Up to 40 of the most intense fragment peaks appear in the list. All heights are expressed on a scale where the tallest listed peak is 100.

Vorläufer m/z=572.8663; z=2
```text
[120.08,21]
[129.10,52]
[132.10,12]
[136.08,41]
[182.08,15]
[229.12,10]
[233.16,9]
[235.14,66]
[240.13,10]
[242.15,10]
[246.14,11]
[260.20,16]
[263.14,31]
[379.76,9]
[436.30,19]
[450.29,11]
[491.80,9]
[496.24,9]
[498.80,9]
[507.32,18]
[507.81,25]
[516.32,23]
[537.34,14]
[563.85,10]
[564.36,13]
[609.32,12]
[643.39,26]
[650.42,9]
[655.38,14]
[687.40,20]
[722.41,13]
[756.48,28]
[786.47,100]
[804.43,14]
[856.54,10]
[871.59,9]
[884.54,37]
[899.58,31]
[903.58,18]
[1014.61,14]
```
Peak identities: 132.10 -> y(1); 246.14 -> y(2); 903.58 -> y(7); 516.32 -> y(8)(2+); 242.15 -> b(2); 899.58 -> b(7); 450.29 -> b(7)(2+); 507.32 -> b(8)(2+); 229.12 -> y(2)-17; 1014.61 -> y(8)-17; 507.81 -> y(8)-17(2+); 498.80 -> b(8)-17(2+); 871.59 -> a(7); 563.85 -> precursor-18(2+); 120.08 -> imm. F; 564.36 -> precursor-18(2+) isotope
ID: LQKRFILNL
Assignment confidence: 0.98
Other candidates: none
Elemental formula: C54H93N15O12
Calculated monoisotopic mass: 1143.7128 Da
Intensity explained: 29%
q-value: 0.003
Protein: Proteasome subunit beta type-2 (PSMB2, P49721)
Protein positions: 167-175
Organism: Homo sapiens
Order not fixed by the main ion series: K3-L7

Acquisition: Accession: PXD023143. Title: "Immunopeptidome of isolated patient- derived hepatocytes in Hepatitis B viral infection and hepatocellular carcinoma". The sample under study is from Homo sapiens. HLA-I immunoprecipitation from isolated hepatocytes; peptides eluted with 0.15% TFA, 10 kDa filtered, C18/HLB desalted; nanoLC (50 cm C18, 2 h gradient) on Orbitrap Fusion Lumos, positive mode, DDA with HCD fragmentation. Recorded for this sample: extract: HLA-I bound peptides (immunoprecipitation). Enzyme field: none; sample not digested. The measurements used Orbitrap Fusion Lumos as the mass spectrometer and HCD for fragmentation.